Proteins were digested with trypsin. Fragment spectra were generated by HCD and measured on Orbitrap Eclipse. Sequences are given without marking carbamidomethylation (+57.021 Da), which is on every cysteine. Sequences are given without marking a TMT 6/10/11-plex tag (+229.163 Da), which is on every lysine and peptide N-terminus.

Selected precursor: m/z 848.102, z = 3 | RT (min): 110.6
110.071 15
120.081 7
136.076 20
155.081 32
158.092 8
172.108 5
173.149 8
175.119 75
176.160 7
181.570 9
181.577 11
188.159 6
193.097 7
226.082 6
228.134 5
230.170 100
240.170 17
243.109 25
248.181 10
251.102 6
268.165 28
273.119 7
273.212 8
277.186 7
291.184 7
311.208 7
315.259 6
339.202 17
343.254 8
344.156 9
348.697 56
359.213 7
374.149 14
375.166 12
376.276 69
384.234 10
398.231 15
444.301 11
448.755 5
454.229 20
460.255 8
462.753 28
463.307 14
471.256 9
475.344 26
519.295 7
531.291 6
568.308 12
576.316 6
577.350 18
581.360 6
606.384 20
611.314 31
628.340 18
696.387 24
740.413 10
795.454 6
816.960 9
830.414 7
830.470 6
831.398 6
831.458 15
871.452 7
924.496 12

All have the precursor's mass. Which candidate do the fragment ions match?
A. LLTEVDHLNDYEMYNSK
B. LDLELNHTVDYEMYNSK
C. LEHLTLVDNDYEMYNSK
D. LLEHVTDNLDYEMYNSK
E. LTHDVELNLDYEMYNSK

E
In terms of matched b and y ions, the counts are 7 for A, 6 for B, 6 for C, 8 for D and 17 for E.

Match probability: 0.99
Annotated peaks: 230.170 [intact tag], 376.276 [y1], 348.697 [b4++], 462.753 [b6++], 696.387 [b4], 136.076 [Imm-Y], 577.350 [y3], 110.071 [Imm-H], 398.231 [b5++], 463.307 [y2], 924.496 [b6], 444.301 [b2], 740.413 [y4], 343.254 [b1], 291.184 [b3++], 519.295 [b7++], 871.452 [y5], 576.316 [b8++], 795.454 [b5], 581.360 [b3], 315.259 [a1]